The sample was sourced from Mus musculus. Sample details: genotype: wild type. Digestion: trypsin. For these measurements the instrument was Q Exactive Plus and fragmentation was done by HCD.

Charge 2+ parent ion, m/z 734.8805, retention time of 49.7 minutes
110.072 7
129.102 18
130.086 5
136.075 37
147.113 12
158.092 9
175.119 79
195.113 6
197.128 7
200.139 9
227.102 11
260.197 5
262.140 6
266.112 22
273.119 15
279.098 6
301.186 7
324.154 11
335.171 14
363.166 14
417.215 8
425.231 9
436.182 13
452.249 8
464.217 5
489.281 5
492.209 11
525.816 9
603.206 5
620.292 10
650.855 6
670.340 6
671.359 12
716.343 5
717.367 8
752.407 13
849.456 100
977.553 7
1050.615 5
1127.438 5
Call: C[+57.0215]GSGGPPIITKPER (tentative, 60%) or KM[+15.9949]C[+57.0215]EVVLGEFLK (speculative, 5%)
Measured neutral mass: 1467.746 Da
Matched peaks under the best match: y_1 +R = 175.12; y_9 = 1050.62; y_9^2 = 525.82; y_1-NH3 = 158.09